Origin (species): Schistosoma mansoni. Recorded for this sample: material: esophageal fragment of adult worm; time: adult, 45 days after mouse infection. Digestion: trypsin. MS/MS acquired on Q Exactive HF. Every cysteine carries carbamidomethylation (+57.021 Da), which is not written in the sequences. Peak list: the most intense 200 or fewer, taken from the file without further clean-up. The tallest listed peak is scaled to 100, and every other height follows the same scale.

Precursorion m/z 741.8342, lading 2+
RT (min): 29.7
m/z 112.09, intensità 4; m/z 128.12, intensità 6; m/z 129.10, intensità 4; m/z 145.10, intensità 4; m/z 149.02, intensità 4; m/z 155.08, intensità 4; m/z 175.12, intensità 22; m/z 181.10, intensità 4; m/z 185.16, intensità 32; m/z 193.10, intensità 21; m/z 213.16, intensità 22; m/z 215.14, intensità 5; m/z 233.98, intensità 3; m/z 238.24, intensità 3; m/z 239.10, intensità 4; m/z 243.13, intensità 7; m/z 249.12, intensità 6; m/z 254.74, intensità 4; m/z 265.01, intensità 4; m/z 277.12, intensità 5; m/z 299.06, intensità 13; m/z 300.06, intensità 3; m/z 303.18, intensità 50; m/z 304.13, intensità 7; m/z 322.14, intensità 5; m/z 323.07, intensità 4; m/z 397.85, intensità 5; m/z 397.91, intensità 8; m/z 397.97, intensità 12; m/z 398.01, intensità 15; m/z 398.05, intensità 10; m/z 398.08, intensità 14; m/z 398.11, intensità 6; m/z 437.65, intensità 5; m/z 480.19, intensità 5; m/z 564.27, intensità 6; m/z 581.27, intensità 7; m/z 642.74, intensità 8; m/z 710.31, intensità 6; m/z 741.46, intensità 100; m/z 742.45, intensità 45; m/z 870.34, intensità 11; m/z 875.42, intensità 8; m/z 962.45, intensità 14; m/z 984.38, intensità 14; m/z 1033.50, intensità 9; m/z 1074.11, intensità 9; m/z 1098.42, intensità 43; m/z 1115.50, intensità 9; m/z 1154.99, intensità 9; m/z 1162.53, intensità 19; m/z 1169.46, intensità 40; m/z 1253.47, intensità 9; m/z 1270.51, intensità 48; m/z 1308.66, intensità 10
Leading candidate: VLTANNCEYDQR, probability 99%
Mods: only the fixed ones | Monoisotopic mass: 1481.6569 Da | Intensity explained: 40% | Bonds covered: 9 of 11 | Stretches of unproven order: V1-L2, Y9-D10
Explained peaks: {"112.09": "Imm-R-NH3", "175.12": "y_1+", "185.16": "a_2+", "213.16": "b_2+", "215.14": "internal LT", "303.18": "y_2+", "581.27": "y_4+", "710.31": "y_5+", "870.34": "y_6+", "984.38": "y_7+", "1098.42": "y_8+", "1169.46": "y_9+", "1270.51": "y_10+"}